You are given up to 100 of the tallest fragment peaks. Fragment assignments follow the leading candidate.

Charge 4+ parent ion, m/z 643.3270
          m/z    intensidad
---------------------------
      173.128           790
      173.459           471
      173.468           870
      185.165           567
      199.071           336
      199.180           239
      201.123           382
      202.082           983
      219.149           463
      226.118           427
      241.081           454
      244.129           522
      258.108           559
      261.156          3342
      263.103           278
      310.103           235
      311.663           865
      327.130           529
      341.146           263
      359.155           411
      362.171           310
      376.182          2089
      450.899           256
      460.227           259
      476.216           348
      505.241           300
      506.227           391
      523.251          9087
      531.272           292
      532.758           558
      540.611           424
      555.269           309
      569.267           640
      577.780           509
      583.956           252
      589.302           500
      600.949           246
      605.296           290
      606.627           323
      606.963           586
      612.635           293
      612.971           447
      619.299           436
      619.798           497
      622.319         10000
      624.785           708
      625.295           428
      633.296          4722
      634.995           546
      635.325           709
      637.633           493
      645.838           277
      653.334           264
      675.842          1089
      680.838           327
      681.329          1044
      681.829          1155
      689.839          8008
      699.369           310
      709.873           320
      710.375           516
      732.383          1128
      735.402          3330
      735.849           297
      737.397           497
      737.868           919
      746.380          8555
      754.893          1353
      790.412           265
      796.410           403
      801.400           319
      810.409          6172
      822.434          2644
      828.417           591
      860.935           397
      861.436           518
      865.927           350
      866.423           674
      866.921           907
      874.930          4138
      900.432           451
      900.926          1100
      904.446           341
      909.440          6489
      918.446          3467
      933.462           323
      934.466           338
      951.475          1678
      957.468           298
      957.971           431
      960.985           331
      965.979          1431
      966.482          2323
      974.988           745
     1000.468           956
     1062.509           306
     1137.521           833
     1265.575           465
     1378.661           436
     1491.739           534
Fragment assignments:
173.13	internal SL-CO
201.12	internal SL
202.08	b2
244.13	y2-NH3
258.11	internal QE
261.16	y2
263.10	internal FD
311.66	y5^2
359.16	y3-NH3
362.17	internal VFD
376.18	y3
460.23	b12^3
476.22	internal VFDN
505.24	y4-H2O
506.23	y4-NH3
523.25	y4
540.61	b14^3
569.27	b10^2
605.30	y5-NH3
612.64	b16^3
612.97	b16^3 iso1
622.32	y5
624.79	b11-NH3^2
633.30	b11^2
680.84	b12-H2O^2
681.33	b12-NH3^2
681.83	b12-NH3^2 iso1
689.84	b12^2
735.40	y6
737.87	b13-NH3^2
746.38	b13^2
790.41	y20^3
801.40	b14-H2O^2
810.41	b14^2
822.43	y7
828.42	b7
865.93	b15-H2O^2
866.42	b15-NH3^2
866.92	b15-NH3^2 iso1
874.93	b15^2
909.44	b16-H2O^2
918.45	b16^2
933.46	y8-H2O
934.47	y8-H2O iso1
951.48	y8
965.98	b17-H2O^2
966.48	b17-NH3^2
974.99	b17^2
1000.47	b9
1062.51	y9-NH3
1137.52	b10
1265.58	b11
1378.66	b12
1491.74	b13
Rank 1: SNIDRLEGDHQLLQESLVFDNK
Estimated probability: 99%
PTMs: none | Formula: C110H176N32O39 | Theoretical neutral mass: 2569.2772 Da | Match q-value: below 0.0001 | Observed mass: 2569.279 Da

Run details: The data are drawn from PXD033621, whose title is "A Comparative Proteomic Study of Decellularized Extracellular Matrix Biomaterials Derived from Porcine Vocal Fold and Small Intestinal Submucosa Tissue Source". Sample origin: Sus scrofa. The sample: material: vocal fold; treatment: native (not decellularized). Protein digestion was performed with trypsin. Which instrument? Orbitrap Fusion.